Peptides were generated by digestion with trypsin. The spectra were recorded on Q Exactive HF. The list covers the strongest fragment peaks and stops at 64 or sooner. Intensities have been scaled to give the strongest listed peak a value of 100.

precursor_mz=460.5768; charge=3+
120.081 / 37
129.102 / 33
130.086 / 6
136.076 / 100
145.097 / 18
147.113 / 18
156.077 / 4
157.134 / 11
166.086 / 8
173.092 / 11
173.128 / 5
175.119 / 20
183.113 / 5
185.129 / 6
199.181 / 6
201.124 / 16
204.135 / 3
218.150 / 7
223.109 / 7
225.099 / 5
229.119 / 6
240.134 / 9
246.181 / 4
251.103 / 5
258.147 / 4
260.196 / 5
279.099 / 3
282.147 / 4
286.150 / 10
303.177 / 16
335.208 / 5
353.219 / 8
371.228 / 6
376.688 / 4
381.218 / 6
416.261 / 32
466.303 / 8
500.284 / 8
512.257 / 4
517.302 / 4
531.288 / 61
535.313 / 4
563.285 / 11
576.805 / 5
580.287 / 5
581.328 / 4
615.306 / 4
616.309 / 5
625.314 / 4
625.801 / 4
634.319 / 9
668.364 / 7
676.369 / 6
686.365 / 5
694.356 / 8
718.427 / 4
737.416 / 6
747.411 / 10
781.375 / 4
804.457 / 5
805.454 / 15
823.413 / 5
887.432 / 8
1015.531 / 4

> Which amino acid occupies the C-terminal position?
Residue: arginine (R).

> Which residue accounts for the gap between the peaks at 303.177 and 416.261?
The gap equals 113.084 and corresponds to leucine or isoleucine (L/I), which has a residue mass of 113.084.

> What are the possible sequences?
EKLLDSYDLQR
Posterior probability: 99%

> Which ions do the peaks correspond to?
imm. Y (136.076) | y4 (531.288) | y3 (416.261) | y1 (175.119) | int LD-28 (201.124) | y2 (303.177) | y2-17 (286.150) | b2-18 (240.134) | b3-18 (353.219) | y5 (694.356) | b4-18 (466.303) | int SY-28 (223.109) | b6-18 (668.364) | b3 (371.228) | int LD (229.119) | b6 (686.365) | int SY (251.103) | y6 (781.375) | b2 (258.147) | b5-18 (581.328) | int YD (279.099)

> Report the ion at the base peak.
That peak, m/z 136.076, is imm. Y: the immonium ion of tyrosine.

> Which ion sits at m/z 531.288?
m/z 531.288, ion y4, the last 4 residues (DLQR), charge 1+.

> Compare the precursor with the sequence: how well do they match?
The deviation from the calculated m/z of 460.5770 is -0.5 ppm.